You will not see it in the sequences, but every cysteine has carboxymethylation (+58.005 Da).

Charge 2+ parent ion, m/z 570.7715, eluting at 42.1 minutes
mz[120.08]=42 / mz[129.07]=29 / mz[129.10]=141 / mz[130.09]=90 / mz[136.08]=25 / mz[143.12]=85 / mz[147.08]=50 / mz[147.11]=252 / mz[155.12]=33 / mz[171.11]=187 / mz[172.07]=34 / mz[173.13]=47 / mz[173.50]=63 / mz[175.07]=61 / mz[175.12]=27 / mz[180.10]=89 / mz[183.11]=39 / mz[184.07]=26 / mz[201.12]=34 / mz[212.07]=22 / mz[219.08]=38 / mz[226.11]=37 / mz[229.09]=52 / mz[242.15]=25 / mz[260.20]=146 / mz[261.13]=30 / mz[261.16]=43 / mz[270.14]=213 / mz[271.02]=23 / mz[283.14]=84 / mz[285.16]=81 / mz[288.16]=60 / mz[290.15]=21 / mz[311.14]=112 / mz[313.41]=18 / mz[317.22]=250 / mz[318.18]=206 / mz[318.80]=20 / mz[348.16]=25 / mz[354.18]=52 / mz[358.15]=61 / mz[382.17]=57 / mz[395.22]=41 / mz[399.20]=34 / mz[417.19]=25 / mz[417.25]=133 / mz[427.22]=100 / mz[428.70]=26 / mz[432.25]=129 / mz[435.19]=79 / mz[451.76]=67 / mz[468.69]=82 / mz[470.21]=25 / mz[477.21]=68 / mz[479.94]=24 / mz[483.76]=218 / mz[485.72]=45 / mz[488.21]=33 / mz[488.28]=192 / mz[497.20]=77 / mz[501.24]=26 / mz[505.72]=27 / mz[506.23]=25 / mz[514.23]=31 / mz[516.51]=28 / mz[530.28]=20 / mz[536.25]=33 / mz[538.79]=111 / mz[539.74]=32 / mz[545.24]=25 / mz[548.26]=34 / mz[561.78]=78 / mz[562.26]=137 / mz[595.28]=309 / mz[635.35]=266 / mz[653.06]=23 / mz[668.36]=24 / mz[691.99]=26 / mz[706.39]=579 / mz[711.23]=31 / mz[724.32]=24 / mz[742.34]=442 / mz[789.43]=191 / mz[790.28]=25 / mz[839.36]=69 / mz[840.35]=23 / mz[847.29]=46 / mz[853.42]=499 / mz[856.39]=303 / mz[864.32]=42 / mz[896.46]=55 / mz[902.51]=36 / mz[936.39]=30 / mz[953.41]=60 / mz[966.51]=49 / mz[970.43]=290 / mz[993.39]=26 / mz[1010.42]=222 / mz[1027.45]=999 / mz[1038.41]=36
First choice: IGNNFM(+31.99)DGLK
Probability: 90%
Next best: none
Formula: C48H77N13O17S
Theoretical neutral mass: 1139.5281 Da
Cleavages seen: 9 of 9
Residues whose order the peaks leave open: none
Fragment matches: immonium F = 120.08; y1-H2O = 129.10; y1-NH3 = 130.09; a2 = 143.12; y1 = 147.11; b2 = 171.11; int. GN = 172.07; int. NN = 229.09; y2 = 260.20; b3 = 285.16; y3 = 317.22; b4-NH3 = 382.17; b4 = 399.20; y7²⁺ = 428.70; y4 = 432.25; y8-NH3²⁺ = 477.21; y8²⁺ = 485.72; y9-NH3²⁺ = 505.72; y9²⁺ = 514.23; p-NH3²⁺ = 562.26; y5 = 595.28; y6 = 742.34; y7-NH3 = 839.36; y7 = 856.39; b8-NH3 = 864.32; y8-NH3 = 953.41; y8 = 970.43; y9-NH3 = 1010.42; y9 = 1027.45

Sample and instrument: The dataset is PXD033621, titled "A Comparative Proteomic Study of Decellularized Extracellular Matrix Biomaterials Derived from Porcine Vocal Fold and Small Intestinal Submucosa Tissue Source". The sample was obtained from Sus scrofa. The sample: material: small intestinal submucosa; treatment: decellularized (commercial). The digest was prepared with trypsin. Mass spectrometer: Orbitrap Fusion.